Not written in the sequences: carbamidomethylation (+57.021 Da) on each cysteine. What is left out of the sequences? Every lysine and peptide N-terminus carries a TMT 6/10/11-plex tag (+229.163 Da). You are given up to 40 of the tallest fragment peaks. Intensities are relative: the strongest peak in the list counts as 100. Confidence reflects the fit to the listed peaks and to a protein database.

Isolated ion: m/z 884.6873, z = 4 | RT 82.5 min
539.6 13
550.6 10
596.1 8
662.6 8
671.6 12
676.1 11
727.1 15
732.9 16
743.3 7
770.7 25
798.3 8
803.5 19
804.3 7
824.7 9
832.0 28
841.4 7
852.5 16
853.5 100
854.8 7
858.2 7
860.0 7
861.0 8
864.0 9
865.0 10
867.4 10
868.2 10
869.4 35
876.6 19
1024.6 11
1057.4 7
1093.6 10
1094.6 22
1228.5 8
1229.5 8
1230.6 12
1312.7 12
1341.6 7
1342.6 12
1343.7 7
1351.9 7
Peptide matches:
1. QIVQHGGQLCPAQGPGVTHIVVDEGM(+15.99)DYER | 90%
Modified residues: oxidation on M26
Mass error: +0.4 ppm
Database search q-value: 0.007
Source protein: DNA polymerase lambda (POLL, Q9UGP5)
Fragment assignments:
539.6 13 b8 2+
550.6 10 none
596.1 8 b9 2+
662.6 8 none
671.6 12 y11 2+
676.1 11 b10 2+
727.1 15 none
732.9 16 none
743.3 7 none
770.7 25 none
798.3 8 none
803.5 19 none
804.3 7 none
824.7 9 none
832.0 28 none
841.4 7 none
852.5 16 b14 2+
853.5 100 none
854.8 7 none
858.2 7 none
860.0 7 none
861.0 8 none
864.0 9 none
865.0 10 none
867.4 10 none
868.2 10 none
869.4 35 none
876.6 19 none
1024.6 11 none
1057.4 7 none
1093.6 10 y20 2+
1094.6 22 none
1228.5 8 y10
1229.5 8 y10 isotope
1230.6 12 none
1312.7 12 none
1341.6 7 y11
1342.6 12 none
1343.7 7 none
1351.9 7 none

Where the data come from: The sample was sourced from Homo sapiens. Experimental condition: run type: fraction series; strain: Jurkat; material: cells; health: T-cell acute lymphoblastic leukemia cell line; time: 4 hours; tmt channels: vehicle (DMSO) x3, ALV1 1 µM, ALV2 1 µM; fraction: 2. The peptides come from proteins digested with trypsin. Acquisition: CID on Orbitrap Fusion Lumos. Fragment m/z values are accurate only to about 0.5.